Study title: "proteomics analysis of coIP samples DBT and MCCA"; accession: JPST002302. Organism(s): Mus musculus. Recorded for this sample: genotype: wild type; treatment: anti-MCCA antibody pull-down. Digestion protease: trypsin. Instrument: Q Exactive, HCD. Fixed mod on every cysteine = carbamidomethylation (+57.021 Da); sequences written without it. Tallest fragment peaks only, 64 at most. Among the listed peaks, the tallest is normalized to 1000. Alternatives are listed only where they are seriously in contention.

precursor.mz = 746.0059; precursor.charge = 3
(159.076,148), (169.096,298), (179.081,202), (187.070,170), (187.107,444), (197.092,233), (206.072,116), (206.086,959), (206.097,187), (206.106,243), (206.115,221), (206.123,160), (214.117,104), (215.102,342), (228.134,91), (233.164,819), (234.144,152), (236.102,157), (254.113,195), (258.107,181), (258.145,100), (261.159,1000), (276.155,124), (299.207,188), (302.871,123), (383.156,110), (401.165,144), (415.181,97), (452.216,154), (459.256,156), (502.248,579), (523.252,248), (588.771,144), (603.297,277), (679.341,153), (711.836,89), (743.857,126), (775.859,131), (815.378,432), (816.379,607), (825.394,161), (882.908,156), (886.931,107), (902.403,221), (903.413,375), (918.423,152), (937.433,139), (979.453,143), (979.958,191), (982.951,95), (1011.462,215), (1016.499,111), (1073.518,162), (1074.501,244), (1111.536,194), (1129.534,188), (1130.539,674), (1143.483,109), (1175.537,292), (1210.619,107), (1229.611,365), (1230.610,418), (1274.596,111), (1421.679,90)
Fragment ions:
y2: 234.144
y4: 452.216
y5: 523.252
y9: 937.433
y10: 1074.501
y11: 1175.537
y12: 1274.596
y13: 1421.679
y14(2+): 775.859
y15(2+): 825.394
y16(2+): 882.908
y17(2+): 918.423
y18(2+): 982.951
y19(2+): 1011.462
b2: 215.102
b4: 401.165
y5-CH4SO: 459.256
y11-CH4SO: 1111.536
y14-CH4SO(2+): 743.857
y15-H2O(2+): 816.379
y19-CH4SO(2+): 979.453
b2-H2O: 197.092
b3-H2O: 254.113
b4-H2O: 383.156
a2: 187.107
int(GEA): 258.107
int(EADV): 415.181
y19-CH4SO(2+)+i: 979.958
Best hit: [+42.0106]-ATGEADVEFVTHEDAVAAM[+15.9949]SK
Estimated probability: 0.70
Alternatives: something else, 0.30
Precursor neutral mass: 2234.996 Da